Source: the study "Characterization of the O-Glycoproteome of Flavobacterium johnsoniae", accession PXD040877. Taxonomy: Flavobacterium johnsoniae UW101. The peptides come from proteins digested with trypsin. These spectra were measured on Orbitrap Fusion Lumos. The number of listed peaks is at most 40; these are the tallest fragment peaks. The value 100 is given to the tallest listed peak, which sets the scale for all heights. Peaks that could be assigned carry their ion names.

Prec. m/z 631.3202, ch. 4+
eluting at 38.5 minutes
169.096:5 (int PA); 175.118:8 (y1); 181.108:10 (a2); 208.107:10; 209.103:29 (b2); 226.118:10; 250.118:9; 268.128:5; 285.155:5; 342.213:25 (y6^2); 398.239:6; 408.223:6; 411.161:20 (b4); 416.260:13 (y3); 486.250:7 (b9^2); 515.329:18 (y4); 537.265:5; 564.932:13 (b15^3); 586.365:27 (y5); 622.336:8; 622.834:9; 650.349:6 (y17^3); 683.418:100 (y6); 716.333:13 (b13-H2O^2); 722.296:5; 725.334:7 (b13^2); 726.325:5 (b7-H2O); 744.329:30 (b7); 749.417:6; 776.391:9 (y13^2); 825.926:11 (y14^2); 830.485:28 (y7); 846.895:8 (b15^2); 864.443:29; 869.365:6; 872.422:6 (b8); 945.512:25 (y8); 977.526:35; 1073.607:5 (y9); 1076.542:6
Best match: HASDYGLKVSEFDKDFPAVIQR (high, 99%)
Mods: none; Chemical formula: C114H172N30O35; Calculated monoisotopic mass: 2521.2601 Da; Matched intensity: 73%; Cleavages seen: 14 of 21; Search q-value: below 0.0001; Protein's organism: Flavobacterium johnsoniae; Order taken from the database: H1-A2, S3-D4, G6-L7, S10-D13, I20-Q21